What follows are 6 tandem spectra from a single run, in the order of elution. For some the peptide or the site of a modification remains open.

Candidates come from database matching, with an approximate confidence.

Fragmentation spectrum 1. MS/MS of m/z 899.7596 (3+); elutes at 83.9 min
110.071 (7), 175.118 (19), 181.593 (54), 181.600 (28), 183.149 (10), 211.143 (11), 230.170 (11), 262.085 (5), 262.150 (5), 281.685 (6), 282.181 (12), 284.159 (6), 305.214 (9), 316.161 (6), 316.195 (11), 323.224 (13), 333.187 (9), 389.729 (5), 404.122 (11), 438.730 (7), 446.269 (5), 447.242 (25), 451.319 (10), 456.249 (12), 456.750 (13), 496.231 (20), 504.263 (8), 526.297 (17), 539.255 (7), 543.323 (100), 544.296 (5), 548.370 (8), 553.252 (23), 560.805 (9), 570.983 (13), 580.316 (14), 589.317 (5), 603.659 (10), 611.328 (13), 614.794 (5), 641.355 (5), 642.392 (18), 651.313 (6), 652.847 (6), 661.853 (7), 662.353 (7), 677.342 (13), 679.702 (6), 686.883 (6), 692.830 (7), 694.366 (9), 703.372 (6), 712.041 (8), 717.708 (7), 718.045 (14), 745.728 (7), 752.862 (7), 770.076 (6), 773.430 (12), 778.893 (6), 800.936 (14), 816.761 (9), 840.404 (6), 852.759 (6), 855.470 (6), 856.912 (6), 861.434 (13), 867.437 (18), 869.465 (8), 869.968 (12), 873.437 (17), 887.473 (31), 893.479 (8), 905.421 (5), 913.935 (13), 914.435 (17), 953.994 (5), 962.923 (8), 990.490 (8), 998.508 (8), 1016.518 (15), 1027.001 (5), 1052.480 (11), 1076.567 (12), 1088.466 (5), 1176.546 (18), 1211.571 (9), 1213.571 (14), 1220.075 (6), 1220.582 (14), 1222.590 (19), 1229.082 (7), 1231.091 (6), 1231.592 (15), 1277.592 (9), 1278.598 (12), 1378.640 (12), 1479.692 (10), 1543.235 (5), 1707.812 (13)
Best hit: [TMTpro]-TRS[Phospho]FDNLTTTC[Carbamidomethyl]ENMVPLASR [0.65]; else [TMTpro]-T[Phospho]RSFDNLTTTC[Carbamidomethyl]ENMVPLASR [0.35]
The doubt is over which residue is modified.
Organism: Mus musculus
Annotated peaks for the leading candidate: 175.118 [y1]; 183.149 [internal-PL-CO]; 211.143 [internal-PL]; 262.085 [internal-TC[Carbamidomethyl]]; 262.150 [y2]; 281.685 [b2++]; 282.181 [internal-PLA]; 305.214 [cleaved tag]; 316.161 [y3-NH3]; 316.195 [b3-H3PO4++]; 333.187 [y3]; 389.729 [b4-H3PO4++]; 404.122 [internal-C[Carbamidomethyl]EN]; 446.269 [y4]; 447.242 [b5-H3PO4++]; 496.231 [b5++]; 504.263 [b6-H3PO4++]; 526.297 [y5-NH3]; 543.323 [y5]; 553.252 [b6++]; 560.805 [b7-H3PO4++]; 611.328 [b8-H3PO4++]; 642.392 [y6]; 651.313 [b8-H2O++]; 661.853 [b9-H3PO4++]; 662.353 [b9-H3PO4++ M+1]; 773.430 [y7]; 856.912 [b12-H3PO4++]; 869.465 [y8-H2O]; 887.473 [y8]; 893.479 [b5-H3PO4]; 913.935 [b13-H3PO4++]; 914.435 [b13-H3PO4++ M+1]; 962.923 [b13++]; 998.508 [y9-H2O]; 1016.518 [y9]; 1088.466 [b6-NH3]; 1176.546 [y10]; 1277.592 [y11]; 1278.598 [y11 M+1]; 1378.640 [y12]; 1479.692 [y13]

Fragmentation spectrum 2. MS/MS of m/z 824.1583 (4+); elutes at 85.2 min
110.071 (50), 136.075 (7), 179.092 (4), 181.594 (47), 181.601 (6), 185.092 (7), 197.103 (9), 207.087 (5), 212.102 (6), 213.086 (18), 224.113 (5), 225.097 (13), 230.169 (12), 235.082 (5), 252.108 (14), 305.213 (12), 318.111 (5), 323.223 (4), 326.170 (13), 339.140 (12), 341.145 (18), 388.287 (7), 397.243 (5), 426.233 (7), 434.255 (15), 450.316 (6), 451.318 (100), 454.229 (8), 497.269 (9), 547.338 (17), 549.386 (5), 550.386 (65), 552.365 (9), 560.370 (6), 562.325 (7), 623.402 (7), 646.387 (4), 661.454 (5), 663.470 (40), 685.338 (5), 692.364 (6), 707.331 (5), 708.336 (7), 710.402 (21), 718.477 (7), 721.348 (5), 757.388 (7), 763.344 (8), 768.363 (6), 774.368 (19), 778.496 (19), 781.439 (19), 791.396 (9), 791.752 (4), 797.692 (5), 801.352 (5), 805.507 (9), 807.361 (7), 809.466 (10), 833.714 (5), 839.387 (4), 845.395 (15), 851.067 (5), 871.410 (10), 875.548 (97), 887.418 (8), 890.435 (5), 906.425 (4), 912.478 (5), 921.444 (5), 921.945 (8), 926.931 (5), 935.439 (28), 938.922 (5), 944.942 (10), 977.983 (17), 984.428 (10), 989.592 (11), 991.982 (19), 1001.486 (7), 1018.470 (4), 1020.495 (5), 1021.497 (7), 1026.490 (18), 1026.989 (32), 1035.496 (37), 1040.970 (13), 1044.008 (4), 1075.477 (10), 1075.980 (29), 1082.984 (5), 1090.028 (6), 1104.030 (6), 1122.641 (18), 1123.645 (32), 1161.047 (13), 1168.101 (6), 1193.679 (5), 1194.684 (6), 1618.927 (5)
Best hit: [TMTpro]-ELYAMDISRES[Phospho]C[Carbamidomethyl]QISHNPDIVK[TMTpro] [0.85]; else [TMTpro]-ELYAMDIS[Phospho]RESC[Carbamidomethyl]QISHNPDIVK[TMTpro] [0.15]
The doubt is over which residue is modified.
Calculated mass: 3292.6118 Da
Precursor error: -2.4 ppm
Organism: Mus musculus
Annotated peaks for the leading candidate: 110.071 [imm(H)]; 136.075 [imm(Y)]; 185.092 [internal-PD-CO]; 197.103 [internal-SH-CO]; 207.087 [internal-SH-H2O]; 212.102 [internal-NP]; 213.086 [internal-PD]; 224.113 [internal-HN-CO]; 225.097 [internal-SH]; 252.108 [internal-HN]; 305.213 [cleaved tag]; 318.111 [internal-AMD]; 326.170 [internal-PDI]; 339.140 [internal-SHN]; 434.255 [b1]; 451.318 [y1]; 547.338 [b2]; 550.386 [y2]; 663.470 [y3]; 692.364 [b9++]; 710.402 [b3]; 778.496 [y4]; 781.439 [b4]; 791.396 [b11-H3PO4++]; 871.410 [b12-H3PO4++]; 875.548 [y5]; 912.478 [b5]; 935.439 [b13-H3PO4++]; 984.428 [b13++]; 989.592 [y6]; 991.982 [b14-H3PO4++]; 1035.496 [b15-H3PO4++]; 1040.970 [b14++]; 1075.477 [b15-H2O++]; 1075.980 [b15-NH3++]; 1104.030 [b16-H3PO4++]; 1161.047 [b17-H3PO4++]

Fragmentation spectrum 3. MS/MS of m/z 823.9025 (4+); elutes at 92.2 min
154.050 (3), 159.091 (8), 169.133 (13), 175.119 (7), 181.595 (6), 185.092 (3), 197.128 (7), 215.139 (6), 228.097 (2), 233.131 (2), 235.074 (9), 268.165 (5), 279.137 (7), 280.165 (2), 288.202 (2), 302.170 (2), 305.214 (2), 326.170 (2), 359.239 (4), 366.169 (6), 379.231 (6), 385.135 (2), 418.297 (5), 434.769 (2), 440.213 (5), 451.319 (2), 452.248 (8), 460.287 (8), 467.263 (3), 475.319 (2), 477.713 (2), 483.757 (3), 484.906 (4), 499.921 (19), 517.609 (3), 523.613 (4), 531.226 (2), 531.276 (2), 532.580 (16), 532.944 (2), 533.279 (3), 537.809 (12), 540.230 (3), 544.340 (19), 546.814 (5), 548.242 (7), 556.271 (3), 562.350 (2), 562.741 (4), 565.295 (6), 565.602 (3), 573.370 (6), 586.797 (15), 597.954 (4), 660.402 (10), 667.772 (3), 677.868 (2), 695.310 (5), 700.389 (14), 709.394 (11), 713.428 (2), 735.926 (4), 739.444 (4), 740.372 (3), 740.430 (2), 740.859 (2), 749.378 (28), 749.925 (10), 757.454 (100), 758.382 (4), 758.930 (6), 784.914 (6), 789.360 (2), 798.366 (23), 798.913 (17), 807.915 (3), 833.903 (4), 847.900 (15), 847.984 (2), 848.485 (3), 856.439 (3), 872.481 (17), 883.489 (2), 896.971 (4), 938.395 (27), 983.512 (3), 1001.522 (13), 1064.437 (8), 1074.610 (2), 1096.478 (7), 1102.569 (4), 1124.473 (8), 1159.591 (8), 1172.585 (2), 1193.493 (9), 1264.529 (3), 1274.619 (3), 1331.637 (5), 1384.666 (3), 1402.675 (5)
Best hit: [TMTpro]-LGS[Phospho]PARHS[Phospho]PLDVPVAGDGTEDPSLTALR [0.99]
Calculated mass: 3291.5862 Da
Precursor error: -1.6 ppm
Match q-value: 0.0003
Organism: Mus musculus
Annotated peaks: 169.133 [internal-VP-CO]; 175.119 [y1]; 185.092 [internal-PS]; 197.128 [internal-VP]; 215.139 [internal-LT]; 268.165 [internal-PVA]; 288.202 [y2]; 302.170 [internal-SLT]; 305.214 [cleaved tag]; 326.170 [internal-PLD]; 359.239 [y3]; 379.231 [y7++]; 418.297 [b1]; 434.769 [b6-H3PO4++]; 440.213 [internal-PVAGD]; 460.287 [y4]; 475.319 [b2]; 483.757 [b6++]; 532.580 [b11+++]; 544.340 [b3-H3PO4]; 565.602 [b12+++]; 573.370 [y5]; 586.797 [b8-H3PO4++]; 597.954 [b13+++]; 660.402 [y6]; 739.444 [y7-H2O]; 740.430 [y7-NH3]; 740.859 [b10++]; 749.378 [b11-H3PO4++]; 757.454 [y7]; 789.360 [b11-H2O++]; 798.366 [b11++]; 798.913 [b12-H3PO4++]; 847.900 [b12++]; 872.481 [y8]; 896.971 [b14-H3PO4++]; 983.512 [y9-H2O]; 1001.522 [y9]; 1102.569 [y10]; 1159.591 [y11]; 1172.585 [b8-H3PO4]; 1274.619 [y12]; 1331.637 [y13]; 1384.666 [y14-H2O]; 1402.675 [y14]

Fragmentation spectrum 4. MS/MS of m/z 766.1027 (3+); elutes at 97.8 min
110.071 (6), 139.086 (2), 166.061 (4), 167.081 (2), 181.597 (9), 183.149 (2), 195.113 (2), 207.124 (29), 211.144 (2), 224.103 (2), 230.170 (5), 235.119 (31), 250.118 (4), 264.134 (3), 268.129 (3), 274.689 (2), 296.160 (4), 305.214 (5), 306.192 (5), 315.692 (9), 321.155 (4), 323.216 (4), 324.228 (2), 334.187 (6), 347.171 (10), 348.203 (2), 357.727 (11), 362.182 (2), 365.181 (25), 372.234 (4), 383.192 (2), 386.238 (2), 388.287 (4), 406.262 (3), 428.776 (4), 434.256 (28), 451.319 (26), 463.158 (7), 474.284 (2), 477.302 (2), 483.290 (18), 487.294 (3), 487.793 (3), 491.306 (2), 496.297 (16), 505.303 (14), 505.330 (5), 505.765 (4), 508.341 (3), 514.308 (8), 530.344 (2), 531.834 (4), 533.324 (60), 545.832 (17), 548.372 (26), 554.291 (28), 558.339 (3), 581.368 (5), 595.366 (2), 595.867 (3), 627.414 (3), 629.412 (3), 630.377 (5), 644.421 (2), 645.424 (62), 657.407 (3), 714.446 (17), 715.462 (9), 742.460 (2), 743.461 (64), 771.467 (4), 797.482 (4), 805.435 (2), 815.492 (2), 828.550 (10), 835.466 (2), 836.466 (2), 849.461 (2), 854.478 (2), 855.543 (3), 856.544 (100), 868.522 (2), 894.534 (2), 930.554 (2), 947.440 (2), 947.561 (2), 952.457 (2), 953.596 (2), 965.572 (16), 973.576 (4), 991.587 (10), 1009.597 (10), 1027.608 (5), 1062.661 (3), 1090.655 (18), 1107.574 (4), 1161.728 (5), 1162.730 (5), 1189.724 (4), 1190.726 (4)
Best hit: [TMTpro]-EVPLLPHVPPTS[Phospho]PPK[TMTpro] [0.99]
Calculated mass: 2295.2889 Da
Precursor error: -1.1 ppm
Organism: Mus musculus
Annotated peaks: 110.071 [imm(H)]; 183.149 [internal-PL-CO]; 195.113 [internal-PP]; 207.124 [internal-PH-CO]; 211.144 [internal-PL]; 235.119 [internal-PH]; 274.689 [y2++]; 296.160 [internal-PPT]; 305.214 [cleaved tag]; 323.216 [y3++]; 324.228 [internal-PLL]; 334.187 [internal-PHV]; 348.203 [internal-LPH]; 357.727 [y4-H3PO4++]; 406.262 [a1]; 434.256 [b1]; 451.319 [y1]; 463.158 [internal-PPTS[Phospho]]; 505.303 [y7-H3PO4++]; 505.330 [a2]; 505.765 [y6++]; 533.324 [b2]; 545.832 [b7++]; 548.372 [y2]; 554.291 [y7++]; 558.339 [internal-PLLPH]; 595.366 [b8++]; 595.867 [b8++ M+1]; 627.414 [y3-H2O]; 630.377 [b3]; 645.424 [y3]; 657.407 [internal-PLLPHV]; 714.446 [y4-H3PO4]; 715.462 [a4]; 743.461 [b4]; 815.492 [y5-H3PO4]; 828.550 [a5]; 856.544 [b5]; 953.596 [b6]; 1009.597 [y7-H3PO4]; 1062.661 [a7]; 1090.655 [b7]; 1107.574 [y7]; 1161.728 [a8]; 1162.730 [a8 M+1]; 1189.724 [b8]; 1190.726 [b8 M+1]

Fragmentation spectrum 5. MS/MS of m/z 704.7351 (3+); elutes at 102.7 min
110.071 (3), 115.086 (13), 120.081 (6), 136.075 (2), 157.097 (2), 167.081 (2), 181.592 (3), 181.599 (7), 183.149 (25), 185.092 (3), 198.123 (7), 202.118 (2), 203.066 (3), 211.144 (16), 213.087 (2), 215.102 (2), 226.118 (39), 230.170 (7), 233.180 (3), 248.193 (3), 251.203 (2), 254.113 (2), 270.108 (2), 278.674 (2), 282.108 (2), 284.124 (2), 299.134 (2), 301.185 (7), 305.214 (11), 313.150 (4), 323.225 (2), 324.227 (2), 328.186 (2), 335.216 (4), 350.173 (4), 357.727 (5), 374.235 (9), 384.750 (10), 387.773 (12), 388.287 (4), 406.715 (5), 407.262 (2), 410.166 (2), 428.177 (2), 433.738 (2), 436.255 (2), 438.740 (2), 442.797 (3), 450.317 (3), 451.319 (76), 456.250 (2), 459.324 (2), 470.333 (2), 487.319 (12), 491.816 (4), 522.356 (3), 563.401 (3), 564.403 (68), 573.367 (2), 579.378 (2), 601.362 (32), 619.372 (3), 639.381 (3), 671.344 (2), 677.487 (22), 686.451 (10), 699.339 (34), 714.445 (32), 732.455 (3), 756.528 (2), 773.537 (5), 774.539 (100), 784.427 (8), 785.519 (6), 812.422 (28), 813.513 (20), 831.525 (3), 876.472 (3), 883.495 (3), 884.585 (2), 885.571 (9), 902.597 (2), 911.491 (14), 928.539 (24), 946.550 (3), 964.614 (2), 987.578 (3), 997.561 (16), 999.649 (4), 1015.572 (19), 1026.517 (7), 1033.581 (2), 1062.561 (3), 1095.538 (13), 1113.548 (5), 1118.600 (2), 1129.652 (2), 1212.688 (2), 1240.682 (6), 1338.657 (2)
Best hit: [TMTpro]-S[Phospho]LNLVDSPQPLLK[TMTpro] [0.99]
Calculated mass: 2111.1889 Da
Precursor error: -2.5 ppm
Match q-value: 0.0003
Organism: Mus musculus
Annotated peaks: 157.097 [internal-SP-CO]; 167.081 [internal-SP-H2O]; 183.149 [internal-PL-CO]; 185.092 [internal-SP]; 198.123 [internal-PQ-CO]; 203.066 [internal-DS]; 211.144 [internal-PL]; 215.102 [internal-VD]; 226.118 [internal-PQ]; 305.214 [cleaved tag]; 313.150 [internal-SPQ]; 324.227 [internal-PLL]; 328.186 [internal-LVD]; 387.773 [y4++]; 428.177 [internal-DSPQ]; 436.255 [internal-PQPL]; 451.319 [y1]; 487.319 [b2-H3PO4]; 491.816 [y6-NH3++]; 564.403 [y2]; 601.362 [y8++]; 671.344 [a3]; 677.487 [y3]; 699.339 [b3]; 714.445 [b4-H3PO4]; 756.528 [y4-H2O]; 774.539 [y4]; 784.427 [a4]; 812.422 [b4]; 813.513 [b5-H3PO4]; 883.495 [a5]; 885.571 [y5-NH3]; 902.597 [y5]; 911.491 [b5]; 928.539 [b6-H3PO4]; 999.649 [y6]; 1015.572 [b7-H3PO4]; 1026.517 [b6]; 1095.538 [b7-H2O]; 1113.548 [b7]; 1240.682 [b9-H3PO4]; 1338.657 [b9]

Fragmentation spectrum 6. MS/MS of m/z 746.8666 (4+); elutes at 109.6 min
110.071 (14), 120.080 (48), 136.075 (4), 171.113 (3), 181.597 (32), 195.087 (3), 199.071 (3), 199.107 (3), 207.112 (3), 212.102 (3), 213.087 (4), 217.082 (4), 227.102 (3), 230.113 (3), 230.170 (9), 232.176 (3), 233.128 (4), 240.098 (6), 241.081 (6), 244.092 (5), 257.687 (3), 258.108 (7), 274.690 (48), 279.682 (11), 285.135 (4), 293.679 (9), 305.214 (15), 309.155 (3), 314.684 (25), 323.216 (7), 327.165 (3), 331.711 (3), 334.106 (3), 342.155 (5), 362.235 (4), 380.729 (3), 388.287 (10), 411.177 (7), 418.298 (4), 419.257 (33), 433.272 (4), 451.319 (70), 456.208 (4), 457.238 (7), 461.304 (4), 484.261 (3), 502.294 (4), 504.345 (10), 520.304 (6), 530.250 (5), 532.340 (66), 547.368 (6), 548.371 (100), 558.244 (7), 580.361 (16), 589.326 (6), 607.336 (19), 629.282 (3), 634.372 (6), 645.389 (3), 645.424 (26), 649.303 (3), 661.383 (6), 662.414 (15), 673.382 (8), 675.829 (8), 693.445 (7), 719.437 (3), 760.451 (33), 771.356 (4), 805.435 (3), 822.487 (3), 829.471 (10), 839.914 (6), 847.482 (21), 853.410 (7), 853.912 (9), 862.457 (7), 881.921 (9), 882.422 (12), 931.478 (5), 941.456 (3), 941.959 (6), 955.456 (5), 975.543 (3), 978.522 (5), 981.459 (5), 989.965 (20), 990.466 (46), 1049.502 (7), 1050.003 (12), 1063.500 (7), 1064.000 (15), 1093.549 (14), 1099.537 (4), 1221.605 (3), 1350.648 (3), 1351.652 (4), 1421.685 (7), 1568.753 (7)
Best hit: [TMTpro]-NLIDSMDQEAFHGFS[Phospho]FVNPK[TMTpro] [0.99]
Calculated mass: 2983.4436 Da
Precursor error: -2.1 ppm
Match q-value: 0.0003
Organism: Mus musculus
Annotated peaks: 110.071 [imm(H)]; 120.080 [imm(F)]; 195.087 [internal-HG]; 212.102 [internal-NP]; 230.113 [internal-QE-CO]; 240.098 [internal-QE-H2O]; 244.092 [internal-DQ]; 258.108 [internal-QE]; 274.690 [y2++]; 285.135 [internal-FH]; 305.214 [cleaved tag]; 331.711 [y3++]; 334.106 [internal-DSM]; 342.155 [internal-FHG]; 419.257 [b1]; 451.319 [y1]; 504.345 [a2]; 532.340 [b2]; 548.371 [y2]; 645.389 [y3-NH3]; 645.424 [b3]; 662.414 [y3]; 760.451 [b4]; 829.471 [b5-H2O]; 847.482 [b5]; 853.410 [b12++]; 853.912 [b12++ M+1]; 881.921 [b13++]; 882.422 [y12++]; 955.456 [b14++]; 978.522 [b6]; 989.965 [b15-H3PO4++]; 990.466 [b15-H3PO4++ M+1]; 1063.500 [b16-H3PO4++]; 1064.000 [b16-H3PO4++ M+1]; 1093.549 [b7]; 1221.605 [b8]; 1350.648 [b9]; 1351.652 [b9 M+1]; 1421.685 [b10]; 1568.753 [b11]

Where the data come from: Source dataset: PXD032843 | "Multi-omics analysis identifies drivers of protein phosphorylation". The analysed material came from Mus musculus. The study asks which genetic factors drive protein phosphorylation across genetically diverse mice. Heart, kidney and liver from one male and one female mouse of each of 58 Collaborative Cross strains were profiled for proteins, phosphopeptides and transcripts. Phosphorylation QTL were mapped and mediation analysis identified kinases and other regulators. Each run is a TMT multiplex of many mice. Experimental condition: strain: Collaborative Cross strains (mixed in multiplex); material: heart; treatment: fasted 6 hours; extract: Fe-NTA phosphopeptide enrichment; multiplexed samples: male and female mice of 58 Collaborative Cross strains plus pooled reference. Digestion: trypsin. Ion dissociation was performed by HCD.